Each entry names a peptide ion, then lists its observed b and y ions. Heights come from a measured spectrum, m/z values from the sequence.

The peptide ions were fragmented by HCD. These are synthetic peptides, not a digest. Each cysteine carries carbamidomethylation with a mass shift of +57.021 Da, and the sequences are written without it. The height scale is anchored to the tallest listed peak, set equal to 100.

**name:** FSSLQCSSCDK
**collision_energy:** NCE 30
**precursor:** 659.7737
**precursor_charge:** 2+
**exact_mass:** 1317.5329
| mz | I | label |
| ---: | ---: | ---: |
| 147.1128 | 7.3 | y1+ |
| 235.1077 | 30.0 | b2+ |
| 262.1397 | 9.5 | y2+ |
| 322.1397 | 15.9 | b3+ |
| 422.1704 | 13.9 | y3+ |
| 435.2238 | 5.8 | b4+ |
| 442.6655 | 14.6 | y7++ |
| 499.2075 | 7.9 | y8++ |
| 509.2024 | 23.8 | y4+ |
| 542.7235 | 5.3 | y9++ |
| 563.2824 | 5.2 | b5+ |
| 586.2396 | 4.4 | y10++ |
| 596.2344 | 42.2 | y5+ |
| 756.2651 | 100.0 | y6+ |
| 884.3237 | 74.1 | y7+ |
| 997.4077 | 32.2 | y8+ |
| 1084.4398 | 71.7 | y9+ |
| 1171.4718 | 32.3 | y10+ |

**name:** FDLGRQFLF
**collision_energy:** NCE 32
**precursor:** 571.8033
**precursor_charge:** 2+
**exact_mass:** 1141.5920
| mz | I | label |
| ---: | ---: | ---: |
| 166.0863 | 57.4 | y1+ |
| 263.1026 | 48.0 | b2+ |
| 279.1703 | 22.6 | y2+ |
| 359.1876 | 7.9 | b6++ |
| 376.1867 | 3.7 | b3+ |
| 432.7218 | 10.5 | b7++ |
| 440.7556 | 2.2 | y7++ |
| 489.2638 | 5.3 | b8++ |
| 589.3093 | 10.8 | b5+ |
| 710.3984 | 4.4 | y5+ |
| 717.3679 | 42.1 | b6+ |
| 767.4199 | 67.8 | y6+ |
| 864.4363 | 100.0 | b7+ |
| 880.5040 | 85.3 | y7+ |
| 977.5203 | 43.6 | b8+ |
| 995.5309 | 46.1 | y8+ |

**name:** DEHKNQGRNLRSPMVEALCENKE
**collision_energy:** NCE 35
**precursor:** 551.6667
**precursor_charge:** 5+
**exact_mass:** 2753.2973
| mz | I | label |
| ---: | ---: | ---: |
| 148.0604 | 39.8 | y1+ |
| 245.0768 | 4.0 | b2+ |
| 276.1554 | 24.5 | y2+ |
| 340.1394 | 14.9 | y5++ |
| 382.1357 | 8.6 | b3+ |
| 390.1983 | 20.2 | y3+ |
| 396.6815 | 3.5 | y6++ |
| 405.1805 | 0.6 | b7++ |
| 450.2325 | 1.3 | b11+++ |
| 479.2432 | 2.6 | b12+++ |
| 483.2310 | 3.0 | b8++ |
| 510.2307 | 3.2 | b4+ |
| 511.5941 | 2.5 | b13+++ |
| 519.2409 | 13.9 | y4+ |
| 555.2742 | 40.1 | b14+++ |
| 588.2971 | 41.0 | b15+++ |
| 631.3112 | 100.0 | b16+++ |
| 649.3243 | 9.1 | y16+++ |
| 654.9903 | 45.8 | b17+++ |
| 679.2715 | 36.3 | y5+ |
| 692.6849 | 1.2 | b18+++ |
| 718.3611 | 1.5 | b12++ |
| 792.3557 | 3.6 | y6+ |
| 832.4077 | 15.2 | b14++ |
| 881.9419 | 9.9 | b15++ |
| 946.4632 | 29.5 | b16++ |
| 973.4828 | 2.9 | y16++ |
| 981.9818 | 15.7 | b17++ |
| 1038.5238 | 1.4 | b18++ |

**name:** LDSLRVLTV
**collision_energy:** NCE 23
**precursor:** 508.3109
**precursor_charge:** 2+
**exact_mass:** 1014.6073
| mz | I | label |
| ---: | ---: | ---: |
| 118.0863 | 29.1 | y1+ |
| 219.1339 | 100.0 | y2+ |
| 229.1183 | 56.2 | b2+ |
| 293.1714 | 0.4 | b5++ |
| 316.1503 | 8.0 | b3+ |
| 332.2180 | 4.3 | y3+ |
| 342.7056 | 5.3 | b6++ |
| 394.2554 | 3.2 | y7++ |
| 399.2476 | 10.8 | b7++ |
| 429.2344 | 1.0 | b4+ |
| 431.2864 | 2.2 | y4+ |
| 449.7715 | 41.8 | b8++ |
| 451.7689 | 0.5 | y8++ |
| 585.3355 | 10.0 | b5+ |
| 587.3875 | 14.3 | y5+ |
| 684.4039 | 22.7 | b6+ |
| 700.4716 | 10.3 | y6+ |
| 787.5036 | 85.7 | y7+ |
| 797.4880 | 94.7 | b7+ |
| 898.5356 | 40.2 | b8+ |
| 902.5306 | 34.0 | y8+ |

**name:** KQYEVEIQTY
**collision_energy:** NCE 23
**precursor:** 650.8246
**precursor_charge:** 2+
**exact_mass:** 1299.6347
| mz | I | label |
| ---: | ---: | ---: |
| 182.0812 | 36.4 | y1+ |
| 257.1608 | 2.6 | b2+ |
| 283.1288 | 100.0 | y2+ |
| 389.1925 | 5.2 | b6++ |
| 411.1874 | 19.7 | y3+ |
| 420.2242 | 4.8 | b3+ |
| 445.7346 | 13.5 | b7++ |
| 509.7638 | 15.0 | b8++ |
| 524.2715 | 5.6 | y4+ |
| 549.2667 | 9.8 | b4+ |
| 560.2877 | 51.3 | b9++ |
| 648.3351 | 34.1 | b5+ |
| 653.3141 | 6.8 | y5+ |
| 752.3825 | 2.3 | y6+ |
| 777.3777 | 47.3 | b6+ |
| 881.4251 | 0.9 | y7+ |
| 890.4618 | 53.2 | b7+ |
| 1018.5204 | 82.2 | b8+ |
| 1044.4884 | 1.2 | y8+ |
| 1119.5681 | 17.5 | b9+ |

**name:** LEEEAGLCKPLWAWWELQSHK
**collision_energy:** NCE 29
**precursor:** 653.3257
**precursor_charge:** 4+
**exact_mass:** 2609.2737
| mz | I | label |
| ---: | ---: | ---: |
| 147.1128 | 33.2 | y1+ |
| 243.1339 | 100.0 | b2+ |
| 284.1717 | 9.7 | y2+ |
| 371.1981 | 24.3 | y6++ |
| 371.2037 | 24.3 | y3+ |
| 464.2378 | 25.8 | y7++ |
| 499.2623 | 24.3 | y4+ |
| 557.2775 | 24.8 | y8++ |
| 570.3035 | 12.2 | y13+++ |
| 592.7960 | 18.3 | y9++ |
| 612.3464 | 33.3 | y5+ |
| 661.3417 | 11.5 | y15+++ |
| 685.8356 | 14.3 | y10++ |
| 704.0279 | 23.1 | y17+++ |
| 741.3890 | 63.1 | y6+ |
| 742.3777 | 34.0 | y11++ |
| 747.0421 | 16.1 | y18+++ |
| 790.0563 | 66.3 | y19+++ |
| 790.9041 | 18.5 | y12++ |
| 833.0705 | 27.6 | y20+++ |
| 927.4683 | 68.0 | y7+ |
| 934.9669 | 17.5 | y14++ |
| 1055.5382 | 16.0 | y17++ |
| 1113.5476 | 30.0 | y8+ |
| 1120.5459 | 25.0 | b18++ |

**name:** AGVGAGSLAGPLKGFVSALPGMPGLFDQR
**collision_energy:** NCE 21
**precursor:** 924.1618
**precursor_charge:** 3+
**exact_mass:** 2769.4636
| mz | I | label |
| ---: | ---: | ---: |
| 175.1190 | 0.7 | y1+ |
| 228.1343 | 0.8 | b3+ |
| 285.1557 | 0.6 | b4+ |
| 303.1775 | 4.7 | y2+ |
| 356.1928 | 1.6 | b5+ |
| 416.7192 | 2.0 | y7++ |
| 482.2395 | 0.9 | y8++ |
| 500.2463 | 0.9 | b7+ |
| 559.2766 | 42.6 | y10++ |
| 565.2729 | 1.1 | y4+ |
| 613.3304 | 2.8 | b8+ |
| 615.8186 | 6.5 | y11++ |
| 642.3589 | 3.4 | b15++ |
| 684.3675 | 6.6 | b9+ |
| 691.8932 | 6.6 | b16++ |
| 694.8532 | 0.7 | y13++ |
| 735.4092 | 6.7 | b17++ |
| 741.3890 | 2.2 | b10+ |
| 770.9277 | 20.2 | b18++ |
| 827.4698 | 35.8 | b19++ |
| 832.4312 | 25.1 | y7+ |
| 838.4418 | 0.7 | b11+ |
| 875.9962 | 2.2 | b20++ |
| 904.5069 | 3.6 | b21++ |
| 910.4798 | 0.9 | y17++ |
| 951.5258 | 1.7 | b12+ |
| 963.4717 | 2.3 | y8+ |
| 970.0271 | 5.9 | b22++ |
| 1015.5482 | 1.3 | y19++ |
| 1020.4931 | 4.6 | y9+ |
| 1044.0590 | 3.1 | y20++ |
| 1079.5775 | 3.4 | y21++ |
| 1103.6063 | 0.8 | b25++ |
| 1117.5459 | 100.0 | y10+ |
| 1136.1195 | 1.1 | y22++ |
| 1179.6356 | 1.1 | y23++ |
| 1208.1462 | 1.4 | y24++ |
| 1230.6300 | 5.9 | y11+ |
| 1272.1755 | 0.6 | y26++ |
| 1283.7107 | 1.0 | b15+ |
| 1301.6671 | 1.6 | y12+ |
| 1382.7791 | 1.6 | b16+ |
| 1388.6991 | 2.5 | y13+ |
| 1469.8110 | 0.7 | b17+ |
| 1540.8481 | 2.1 | b18+ |
| 1653.9323 | 10.2 | b19+ |

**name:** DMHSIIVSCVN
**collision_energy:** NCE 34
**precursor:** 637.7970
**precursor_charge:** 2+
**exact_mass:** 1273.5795
| mz | I | label |
| ---: | ---: | ---: |
| 133.0608 | 100.0 | y1+ |
| 232.1292 | 19.8 | y2+ |
| 349.1705 | 3.0 | b6++ |
| 384.1336 | 6.7 | b3+ |
| 392.1598 | 4.1 | y3+ |
| 398.7047 | 3.6 | b7++ |
| 471.1656 | 10.8 | b4+ |
| 479.1919 | 2.5 | y4+ |
| 514.7633 | 2.7 | y9++ |
| 584.2497 | 17.6 | b5+ |
| 697.3338 | 28.3 | b6+ |
| 796.4022 | 14.6 | b7+ |
| 883.4342 | 2.8 | b8+ |
| 1028.5193 | 3.3 | y9+ |

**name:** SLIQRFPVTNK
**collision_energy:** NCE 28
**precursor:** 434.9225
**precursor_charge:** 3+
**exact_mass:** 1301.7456
| mz | I | label |
| ---: | ---: | ---: |
| 147.1128 | 7.4 | y1+ |
| 201.1234 | 18.8 | b2+ |
| 261.1557 | 9.5 | y2+ |
| 279.6659 | 2.3 | y5++ |
| 299.6872 | 1.6 | b5++ |
| 314.2074 | 0.7 | b3+ |
| 362.2034 | 11.8 | y3+ |
| 373.2214 | 0.3 | b6++ |
| 421.7478 | 1.3 | b7++ |
| 431.2507 | 5.0 | y7++ |
| 461.2718 | 3.4 | y4+ |
| 495.2800 | 37.2 | y8++ |
| 551.8220 | 100.0 | y9++ |
| 558.3246 | 11.2 | y5+ |
| 598.3671 | 3.8 | b5+ |
| 608.3641 | 4.5 | y10++ |
| 705.3930 | 1.8 | y6+ |
| 745.4355 | 1.3 | b6+ |
| 842.4883 | 5.1 | b7+ |
| 861.4941 | 1.8 | y7+ |
| 989.5527 | 1.0 | y8+ |

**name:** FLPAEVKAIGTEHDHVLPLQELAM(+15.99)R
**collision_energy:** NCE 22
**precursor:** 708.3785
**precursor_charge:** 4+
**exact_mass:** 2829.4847
| mz | I | label |
| ---: | ---: | ---: |
| 175.1190 | 2.4 | y1+ |
| 253.6414 | 2.2 | y4++ |
| 261.1598 | 5.4 | b2+ |
| 318.1627 | 2.4 | y5++ |
| 322.1544 | 3.7 | y2+ |
| 382.1920 | 12.2 | y6++ |
| 393.1915 | 23.7 | y3+ |
| 487.2604 | 100.0 | y8++ |
| 506.2755 | 20.8 | y4+ |
| 543.8024 | 5.2 | y9++ |
| 549.2826 | 3.7 | b15+++ |
| 582.3054 | 13.5 | b16+++ |
| 620.0001 | 42.8 | b17+++ |
| 621.3124 | 5.8 | y16+++ |
| 635.3181 | 41.9 | y5+ |
| 652.3510 | 14.5 | b18+++ |
| 690.0457 | 31.9 | b19+++ |
| 732.7319 | 36.9 | b20+++ |
| 758.4072 | 5.4 | y20+++ |
| 763.3767 | 29.5 | y6+ |
| 775.7461 | 35.0 | b21+++ |
| 813.4408 | 8.3 | b22+++ |
| 823.4203 | 7.9 | b15++ |
| 825.1005 | 82.4 | y22+++ |
| 852.4303 | 4.6 | y14++ |
| 857.4514 | 6.1 | y23+++ |
| 872.9545 | 6.6 | b16++ |
| 876.4608 | 5.3 | y7+ |
| 929.4965 | 67.4 | b17++ |
| 931.4649 | 10.2 | y16++ |
| 973.5135 | 21.8 | y8+ |
| 1034.5649 | 13.6 | b19++ |
| 1163.1155 | 3.0 | b21++ |

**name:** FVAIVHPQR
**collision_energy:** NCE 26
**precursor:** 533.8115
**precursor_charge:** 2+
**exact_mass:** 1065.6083
| mz | I | label |
| ---: | ---: | ---: |
| 175.1190 | 7.7 | y1+ |
| 247.1441 | 44.1 | b2+ |
| 269.1483 | 6.7 | y4++ |
| 318.1812 | 48.3 | b3+ |
| 318.6824 | 8.5 | y5++ |
| 375.2245 | 17.5 | y6++ |
| 400.2303 | 42.8 | y3+ |
| 410.7430 | 100.0 | y7++ |
| 431.2653 | 20.1 | b4+ |
| 460.2773 | 19.7 | y8++ |
| 530.3337 | 10.8 | b5+ |
| 537.2892 | 62.9 | y4+ |
| 636.3576 | 68.2 | y5+ |
| 667.3926 | 13.0 | b6+ |
| 749.4417 | 25.4 | y6+ |
| 820.4788 | 87.9 | y7+ |
| 919.5472 | 2.3 | y8+ |

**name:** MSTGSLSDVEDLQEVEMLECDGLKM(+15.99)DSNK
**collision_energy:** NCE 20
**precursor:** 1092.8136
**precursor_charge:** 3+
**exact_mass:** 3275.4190
| mz | I | label |
| ---: | ---: | ---: |
| 219.0798 | 15.9 | b2+ |
| 320.1275 | 8.3 | b3+ |
| 348.1878 | 13.5 | y3+ |
| 377.1489 | 8.2 | b4+ |
| 454.7289 | 6.1 | y8++ |
| 464.1810 | 17.6 | b5+ |
| 577.2650 | 32.2 | b6+ |
| 592.2578 | 8.1 | y10++ |
| 664.2971 | 12.4 | b7+ |
| 738.3451 | 6.2 | y6+ |
| 779.3240 | 30.8 | b8+ |
| 843.3626 | 10.6 | y14++ |
| 878.3924 | 9.9 | b9+ |
| 892.8968 | 5.7 | y15++ |
| 908.4506 | 9.1 | y8+ |
| 957.4181 | 8.7 | y16++ |
| 1007.4350 | 6.9 | b10+ |
| 1021.4474 | 24.8 | y17++ |
| 1077.9894 | 7.8 | y18++ |
| 1135.5029 | 29.6 | y19++ |
| 1183.5082 | 7.0 | y10+ |
| 1200.0242 | 67.8 | y20++ |
| 1249.5583 | 16.3 | y21++ |
| 1307.0719 | 50.4 | y22++ |
| 1350.5879 | 100.0 | y23++ |
| 1407.1299 | 21.1 | y24++ |
| 1407.6130 | 70.6 | b25++ |
| 1479.1566 | 13.7 | y26++ |

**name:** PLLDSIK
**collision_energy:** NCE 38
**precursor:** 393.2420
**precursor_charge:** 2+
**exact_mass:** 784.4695
| mz | I | label |
| ---: | ---: | ---: |
| 147.1128 | 100.0 | y1+ |
| 211.1441 | 65.2 | b2+ |
| 260.1969 | 30.7 | y2+ |
| 324.2282 | 7.4 | b3+ |
| 347.2289 | 50.4 | y3+ |
| 439.2551 | 16.3 | b4+ |
| 462.2558 | 36.3 | y4+ |
| 526.2871 | 5.4 | b5+ |
| 575.3399 | 57.3 | y5+ |
| 688.4240 | 44.8 | y6+ |

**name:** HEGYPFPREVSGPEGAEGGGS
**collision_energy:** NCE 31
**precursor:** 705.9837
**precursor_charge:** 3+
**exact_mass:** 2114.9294
| mz | I | label |
| ---: | ---: | ---: |
| 106.0499 | 24.0 | y1+ |
| 163.0713 | 44.3 | y2+ |
| 220.0928 | 4.8 | y3+ |
| 267.1088 | 63.1 | b2+ |
| 277.1143 | 24.0 | y4+ |
| 292.6268 | 7.7 | b5++ |
| 324.1302 | 14.0 | b3+ |
| 406.1569 | 19.8 | y5+ |
| 487.1936 | 64.8 | b4+ |
| 534.2155 | 7.6 | y7+ |
| 557.2593 | 3.8 | b9++ |
| 584.2463 | 3.9 | b5+ |
| 606.7935 | 25.3 | b10++ |
| 650.3094 | 21.1 | b11++ |
| 678.8202 | 48.6 | b12++ |
| 727.3466 | 3.9 | b13++ |
| 731.3148 | 10.1 | b6+ |
| 760.3108 | 8.0 | y9+ |
| 791.8679 | 63.2 | b14++ |
| 817.3323 | 8.1 | y10+ |
| 820.3786 | 100.0 | b15++ |
| 855.8972 | 99.7 | b16++ |
| 904.3643 | 4.2 | y11+ |
| 920.4185 | 70.5 | b17++ |
| 948.9292 | 23.2 | b18++ |
| 977.4399 | 28.8 | b19++ |
| 1005.9507 | 4.3 | b20++ |
| 1356.6332 | 3.4 | b12+ |